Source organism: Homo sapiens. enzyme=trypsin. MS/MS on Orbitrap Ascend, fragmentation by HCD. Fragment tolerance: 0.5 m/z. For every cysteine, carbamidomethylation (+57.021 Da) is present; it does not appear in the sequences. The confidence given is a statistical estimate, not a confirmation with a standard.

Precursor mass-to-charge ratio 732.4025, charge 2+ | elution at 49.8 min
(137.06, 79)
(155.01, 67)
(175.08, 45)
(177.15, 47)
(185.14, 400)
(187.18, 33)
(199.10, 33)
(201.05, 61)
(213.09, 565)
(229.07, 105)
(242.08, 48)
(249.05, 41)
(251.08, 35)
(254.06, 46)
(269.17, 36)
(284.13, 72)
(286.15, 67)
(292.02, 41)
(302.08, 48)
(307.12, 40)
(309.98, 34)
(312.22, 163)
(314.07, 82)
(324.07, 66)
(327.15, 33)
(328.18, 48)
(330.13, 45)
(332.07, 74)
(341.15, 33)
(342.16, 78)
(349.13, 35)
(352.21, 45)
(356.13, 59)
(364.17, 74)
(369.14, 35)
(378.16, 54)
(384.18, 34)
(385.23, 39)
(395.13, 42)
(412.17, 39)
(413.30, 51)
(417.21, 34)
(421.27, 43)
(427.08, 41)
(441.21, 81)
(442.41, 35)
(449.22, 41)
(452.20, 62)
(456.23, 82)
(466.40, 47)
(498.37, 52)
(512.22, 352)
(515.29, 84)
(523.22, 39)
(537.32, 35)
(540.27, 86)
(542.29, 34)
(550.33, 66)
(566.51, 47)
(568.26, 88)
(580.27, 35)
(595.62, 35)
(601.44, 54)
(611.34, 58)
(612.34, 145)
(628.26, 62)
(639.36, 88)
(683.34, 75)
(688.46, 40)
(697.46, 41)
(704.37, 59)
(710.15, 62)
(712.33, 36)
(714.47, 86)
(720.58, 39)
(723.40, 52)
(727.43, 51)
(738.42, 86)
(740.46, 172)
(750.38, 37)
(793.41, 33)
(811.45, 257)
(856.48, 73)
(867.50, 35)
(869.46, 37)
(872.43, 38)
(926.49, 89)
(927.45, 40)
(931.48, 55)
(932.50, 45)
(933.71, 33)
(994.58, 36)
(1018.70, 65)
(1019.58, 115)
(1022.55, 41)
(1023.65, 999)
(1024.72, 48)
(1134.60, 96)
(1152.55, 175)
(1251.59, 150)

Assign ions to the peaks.
155.01 → y1
286.15 → y2
385.23 → y3
456.23 → y4
612.34 → y6
683.34 → y7
740.46 → y8
811.45 → y9
926.49 → y10
1023.65 → y11
512.22 → y11(2+)
1152.55 → y12
1251.59 → y13
213.09 → b2
312.22 → b3
441.21 → b4
137.06 → y1-H2O
537.32 → y5-H2O
1134.60 → y12-H2O
185.14 → a2
284.13 → a3
413.30 → a4
927.45 → y10 isotope
1024.72 → y11 isotope

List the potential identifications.
VLVEPDAGAGVAVMK(+8) 99%

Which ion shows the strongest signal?
That's y11 at m/z 1023.65, in other words the last 11 residues (PDAGAGVAVMK), charge 1+.